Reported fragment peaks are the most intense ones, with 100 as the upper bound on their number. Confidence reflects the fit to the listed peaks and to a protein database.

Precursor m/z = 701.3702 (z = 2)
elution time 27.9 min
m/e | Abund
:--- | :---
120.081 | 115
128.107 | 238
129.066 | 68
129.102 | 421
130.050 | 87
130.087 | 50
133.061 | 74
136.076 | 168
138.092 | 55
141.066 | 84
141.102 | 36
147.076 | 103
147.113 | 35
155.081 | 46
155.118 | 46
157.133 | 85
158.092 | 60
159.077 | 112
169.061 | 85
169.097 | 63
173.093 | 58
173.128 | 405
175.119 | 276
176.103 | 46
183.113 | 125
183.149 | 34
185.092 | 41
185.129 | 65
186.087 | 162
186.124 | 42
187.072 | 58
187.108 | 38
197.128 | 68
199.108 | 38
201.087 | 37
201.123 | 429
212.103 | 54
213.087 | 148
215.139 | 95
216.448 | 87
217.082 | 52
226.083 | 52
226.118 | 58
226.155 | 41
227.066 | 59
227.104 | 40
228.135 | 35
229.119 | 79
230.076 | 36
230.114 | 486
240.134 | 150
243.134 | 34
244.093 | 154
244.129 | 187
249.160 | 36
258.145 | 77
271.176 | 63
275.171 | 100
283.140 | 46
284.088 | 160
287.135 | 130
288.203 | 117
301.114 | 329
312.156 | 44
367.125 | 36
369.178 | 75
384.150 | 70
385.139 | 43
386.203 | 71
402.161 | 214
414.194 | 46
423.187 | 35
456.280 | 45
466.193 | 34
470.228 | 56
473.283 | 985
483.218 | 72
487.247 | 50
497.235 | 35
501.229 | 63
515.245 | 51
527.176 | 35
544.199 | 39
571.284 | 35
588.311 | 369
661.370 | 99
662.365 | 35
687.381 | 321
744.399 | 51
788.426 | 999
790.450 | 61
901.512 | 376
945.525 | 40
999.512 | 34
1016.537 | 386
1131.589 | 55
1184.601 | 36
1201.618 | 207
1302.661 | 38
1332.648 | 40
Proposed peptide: VTGQDITVDGGALR (very high, 99%)
Cleavages seen: 11 of 13; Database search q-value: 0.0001
Assigned peaks:
y1	175.119
y2	288.203
y5	473.283
y6	588.311
y7	687.381
y8	788.426
y9	901.512
y10	1016.537
y12	1201.618
y13	1302.661
b2	201.123
b3	258.145
b4	386.203
b5	501.229
y1-NH3	158.092
y2-NH3	271.176
y6-NH3	571.284
y10-NH3	999.512
y12-NH3	1184.601
b2-H2O	183.113
b3-H2O	240.134
b4-NH3	369.178
b5-H2O	483.218
a2	173.128
internal-GA	129.066
internal-TG-H2O	141.066
internal-AL-CO	157.133
internal-TG	159.077
internal-AL	185.129
internal-GQ	186.087
internal-IT-H2O	197.128
internal-IT	215.139
internal-DI	229.119
internal-DGG	230.076
internal-QD	244.093
internal-TGQ	287.135
internal-GQD	301.114
internal-TGQD	402.161

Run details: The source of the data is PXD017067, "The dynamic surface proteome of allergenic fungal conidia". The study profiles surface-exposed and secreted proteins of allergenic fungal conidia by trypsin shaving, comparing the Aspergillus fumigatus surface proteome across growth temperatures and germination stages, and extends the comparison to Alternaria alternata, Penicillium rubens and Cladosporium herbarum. Recorded for this sample: organism: Alternaria alternata; material: resting conidia. Digestion enzyme: trypsin. The instrument was Q Exactive.